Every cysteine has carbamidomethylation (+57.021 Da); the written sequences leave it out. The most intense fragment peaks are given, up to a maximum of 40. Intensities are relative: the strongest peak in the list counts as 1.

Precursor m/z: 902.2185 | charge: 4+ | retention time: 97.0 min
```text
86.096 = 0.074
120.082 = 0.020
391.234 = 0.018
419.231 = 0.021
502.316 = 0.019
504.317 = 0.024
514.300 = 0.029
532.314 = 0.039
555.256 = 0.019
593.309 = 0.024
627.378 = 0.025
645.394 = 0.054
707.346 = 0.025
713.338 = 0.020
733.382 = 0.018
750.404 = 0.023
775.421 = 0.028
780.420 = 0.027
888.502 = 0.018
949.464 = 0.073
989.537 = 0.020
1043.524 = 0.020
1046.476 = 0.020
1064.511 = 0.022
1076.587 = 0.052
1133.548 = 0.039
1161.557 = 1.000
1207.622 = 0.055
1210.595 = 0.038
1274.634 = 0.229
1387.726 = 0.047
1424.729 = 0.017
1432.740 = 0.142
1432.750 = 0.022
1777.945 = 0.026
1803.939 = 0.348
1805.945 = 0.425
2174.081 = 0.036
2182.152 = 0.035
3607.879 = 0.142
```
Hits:
1) SPLNWDQLDNLKPQSGGPLLPQMSTLCIAAGRK (0.90)
Mods: only the fixed ones; Formula: C157H257N45O48S2; Calculated monoisotopic mass: 3604.8494 Da; Intensity explained: 15%; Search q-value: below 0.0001; Neutral mass: 3604.845 Da
Fragment matches: 86.10 Imm-L/I | 502.32 y(5) | 713.34 b(6) | 775.42 y(7) | 888.50 y(8) | 989.54 y(9) | 1076.59 y(10) | 1207.62 y(11) | 1424.73 b(12) | 1432.74 y(13) | 2174.08 b(20) | 2182.15 y(21)

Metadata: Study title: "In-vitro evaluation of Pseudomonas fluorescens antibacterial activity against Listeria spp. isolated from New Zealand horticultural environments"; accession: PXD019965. Source organism: Pseudomonas fluorescens. Protein cleavage by trypsin. Data were collected on TripleTOF 6600.